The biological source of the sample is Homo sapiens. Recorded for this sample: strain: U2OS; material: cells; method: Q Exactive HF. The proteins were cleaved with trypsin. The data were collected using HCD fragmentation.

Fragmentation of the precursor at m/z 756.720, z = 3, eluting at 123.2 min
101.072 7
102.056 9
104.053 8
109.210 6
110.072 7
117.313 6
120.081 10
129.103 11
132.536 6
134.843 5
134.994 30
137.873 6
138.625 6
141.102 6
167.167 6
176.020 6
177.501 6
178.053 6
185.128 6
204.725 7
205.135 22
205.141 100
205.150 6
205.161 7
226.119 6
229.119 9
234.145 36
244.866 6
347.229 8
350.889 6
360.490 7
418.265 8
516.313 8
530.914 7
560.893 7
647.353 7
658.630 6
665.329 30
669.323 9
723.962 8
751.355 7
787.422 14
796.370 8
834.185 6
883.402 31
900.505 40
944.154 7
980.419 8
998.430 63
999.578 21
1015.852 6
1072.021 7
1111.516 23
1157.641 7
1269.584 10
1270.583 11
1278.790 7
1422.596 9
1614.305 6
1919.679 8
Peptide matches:
1) KDEIITSLVSALDSMC(cam)SALSK: 0.99
Modifications: carbamidomethylation on C16; Formula: C95H166N24O35S2; Calculated monoisotopic mass: 2267.1389 Da; Protein match: General transcription factor II-I repeat domain-containing protein 1 (GTF2IRD1, Q9UHL9); Protein positions: 27-47; Species: Homo sapiens; Observed mass: 2267.138 Da
Explained peaks: y(9) at 998.43; b(8) at 900.51; y(2) at 234.15; y(8) at 883.40; y(6) at 665.33; y(10) at 1111.52; b(9) at 999.58; b(7) at 787.42; y(12) isotope at 1270.58; y(1)-H2O at 129.10; y(12) at 1269.58; internal LD at 229.12; imm. E at 102.06; y(7) at 796.37; imm. M at 104.05; y(3) at 347.23; y(9)-H2O at 980.42; y(4) at 418.27; b(11) at 1157.64; b(2)-H2O at 226.12; internal AL at 185.13